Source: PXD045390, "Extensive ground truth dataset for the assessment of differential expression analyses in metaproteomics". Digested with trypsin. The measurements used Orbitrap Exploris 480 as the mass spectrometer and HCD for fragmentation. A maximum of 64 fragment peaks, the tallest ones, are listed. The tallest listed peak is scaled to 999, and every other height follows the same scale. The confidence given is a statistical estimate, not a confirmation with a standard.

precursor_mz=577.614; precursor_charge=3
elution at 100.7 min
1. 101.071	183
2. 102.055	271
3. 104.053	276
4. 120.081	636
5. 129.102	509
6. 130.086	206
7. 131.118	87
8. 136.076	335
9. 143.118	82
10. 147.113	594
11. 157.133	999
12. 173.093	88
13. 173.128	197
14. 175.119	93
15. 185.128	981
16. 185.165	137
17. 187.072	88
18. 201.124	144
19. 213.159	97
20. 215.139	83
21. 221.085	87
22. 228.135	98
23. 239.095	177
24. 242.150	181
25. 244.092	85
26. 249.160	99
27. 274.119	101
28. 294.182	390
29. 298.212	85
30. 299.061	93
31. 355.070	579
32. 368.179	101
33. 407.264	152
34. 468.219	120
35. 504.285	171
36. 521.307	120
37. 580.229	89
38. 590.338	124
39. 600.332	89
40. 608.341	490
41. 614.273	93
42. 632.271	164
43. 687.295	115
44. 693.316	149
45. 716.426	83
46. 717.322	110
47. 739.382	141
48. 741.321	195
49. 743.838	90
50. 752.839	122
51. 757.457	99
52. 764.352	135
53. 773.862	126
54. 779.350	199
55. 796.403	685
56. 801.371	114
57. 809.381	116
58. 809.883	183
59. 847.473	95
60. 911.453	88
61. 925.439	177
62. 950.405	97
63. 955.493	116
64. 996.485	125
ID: IALQGTEAEGMSNLFK with a sodium ion in place of a proton (+21.982 Da) (unlocalised), 90%
Neutral mass: 1729.820 Da
Peak labels: [(101.07, "Imm-Q"), (102.06, "Imm-E"), (104.05, "Imm-M"), (120.08, "Imm-F"), (129.10, "y1-H2O"), (130.09, "y1-NH3"), (147.11, "y1"), (157.13, "a2"), (185.13, "b2"), (187.07, "internal EG"), (228.14, "internal NL"), (242.15, "internal LQ"), (294.18, "y2"), (298.21, "b3"), (407.26, "y3"), (504.29, "y4-NH3"), (521.31, "y4"), (608.34, "y5"), (717.32, "y13^2+"), (739.38, "y6"), (773.86, "y14^2+"), (796.40, "y7"), (809.38, "y15^2+"), (809.88, "y15^2+ 13C"), (925.44, "y8"), (996.49, "y9")]